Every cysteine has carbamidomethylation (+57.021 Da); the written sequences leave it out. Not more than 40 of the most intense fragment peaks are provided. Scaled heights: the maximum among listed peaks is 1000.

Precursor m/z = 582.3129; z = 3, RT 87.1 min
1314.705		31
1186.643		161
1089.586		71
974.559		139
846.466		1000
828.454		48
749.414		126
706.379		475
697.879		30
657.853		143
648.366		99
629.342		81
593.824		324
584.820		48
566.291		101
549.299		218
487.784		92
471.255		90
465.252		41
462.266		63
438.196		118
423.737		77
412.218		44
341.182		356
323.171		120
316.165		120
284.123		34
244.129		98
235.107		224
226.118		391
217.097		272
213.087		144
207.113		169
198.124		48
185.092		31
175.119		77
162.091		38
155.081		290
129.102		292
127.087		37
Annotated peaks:
127.087	int PG-CO
155.081	int PG
175.119	y1
185.092	int PD-CO
207.113	a2
213.087	int PD
217.097	b2-H2O
226.118	int PGA
235.107	b2
244.129	int DK
284.123	int APD
316.165	b3-H2O
323.171	int PGAP
341.182	int PDK
412.218	int APDK
423.737	y8^2
438.196	int PGAPD
462.266	y4
471.255	y14^3
487.784	y9^2
549.299	y5
566.291	int PGAPDK
584.820	y11-H2O^2
593.824	y11^2
629.342	y12^2
648.366	y6
657.853	y13^2
706.379	y14^2
749.414	y7
828.454	y8-H2O
846.466	y8
974.559	y9
1089.586	y10
1186.643	y11
1314.705	y13
Suggested sequence: FSVPGAPDKPTVSSVTR
Probability correct: 99%
Molecular formula: C77H125N21O25; Explained intensity: 93%; Bonds covered: 13 of 16; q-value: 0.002; Specificity: one end was not made by the enzyme; Order not fixed by the main ion series: F1-S2, S14-T16

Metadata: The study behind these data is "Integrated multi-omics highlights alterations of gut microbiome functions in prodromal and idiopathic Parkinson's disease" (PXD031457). Sample details: organism: human gut metagenome; material: feces; clinical group: idiopathic REM sleep behaviour disorder. The proteins were cleaved with trypsin. These spectra were measured on Q Exactive HF.